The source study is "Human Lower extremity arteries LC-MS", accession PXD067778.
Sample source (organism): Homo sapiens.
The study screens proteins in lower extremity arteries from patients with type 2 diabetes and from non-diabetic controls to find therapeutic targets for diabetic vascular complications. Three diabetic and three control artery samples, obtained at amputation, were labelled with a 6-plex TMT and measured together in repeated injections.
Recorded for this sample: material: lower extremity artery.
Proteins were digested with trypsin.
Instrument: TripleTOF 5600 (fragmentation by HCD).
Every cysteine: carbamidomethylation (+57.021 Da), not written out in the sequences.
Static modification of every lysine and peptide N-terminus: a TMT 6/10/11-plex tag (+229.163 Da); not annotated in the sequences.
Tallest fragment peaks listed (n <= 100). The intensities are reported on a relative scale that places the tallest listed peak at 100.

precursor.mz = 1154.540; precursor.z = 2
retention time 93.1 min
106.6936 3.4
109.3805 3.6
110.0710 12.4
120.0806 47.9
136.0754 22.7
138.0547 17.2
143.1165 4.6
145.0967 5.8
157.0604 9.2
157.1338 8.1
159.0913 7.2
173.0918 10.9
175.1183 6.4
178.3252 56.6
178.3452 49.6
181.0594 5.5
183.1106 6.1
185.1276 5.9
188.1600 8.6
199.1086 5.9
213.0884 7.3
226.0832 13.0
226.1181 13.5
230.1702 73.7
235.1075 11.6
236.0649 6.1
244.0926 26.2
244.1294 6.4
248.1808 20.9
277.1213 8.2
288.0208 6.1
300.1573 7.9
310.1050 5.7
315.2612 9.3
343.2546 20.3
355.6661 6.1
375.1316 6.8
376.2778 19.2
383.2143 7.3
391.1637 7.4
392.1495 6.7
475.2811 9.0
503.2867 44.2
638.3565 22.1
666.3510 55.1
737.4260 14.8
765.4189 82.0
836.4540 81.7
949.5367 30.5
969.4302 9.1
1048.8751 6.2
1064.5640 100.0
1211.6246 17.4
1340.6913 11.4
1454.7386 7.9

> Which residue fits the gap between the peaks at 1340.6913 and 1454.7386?
For a gap of 114.0473, the match is asparagine (N), with residue mass 114.0429.

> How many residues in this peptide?
It contains 19 residues.

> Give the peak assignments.
343.2546	b1
503.2867	b2
666.3510	b3
765.4189	b4
836.4540	b5
949.5367	b6
1064.5640	b7
1211.6246	b8
1340.6913	b9
1454.7386	b10
315.2612	a1
638.3565	a3
737.4260	a4
145.0967	int(AT-CO)
157.1338	int(AL-CO)
173.0918	int(AT)
185.1276	int(AL)
226.0832	int(EN-H2O)
226.1181	int(ATA-H2O)
244.0926	int(EN)
244.1294	int(ATA)
277.1213	int(FE)
300.1573	int(ALD)
375.1316	int(NEM)
391.1637	int(FEN)
120.0806	imm F
136.0754	imm Y
230.1702	intact tag

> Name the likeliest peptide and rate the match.
* LCYVALDFENEMATAASSS, 99%

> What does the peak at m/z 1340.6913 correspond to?
Assignment for m/z 1340.6913: b9, i.e. the first 9 residues (LCYVALDFE), charge 1+.

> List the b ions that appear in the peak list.
b1, b2, b3, b4, b5, b6, b7, b8, b9 and b10.

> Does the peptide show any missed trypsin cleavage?
None.

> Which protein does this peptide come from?
Actin, alpha skeletal muscle (ACTA1, P68133), residues 218 to 236 (other genes whose proteins hold it: 3).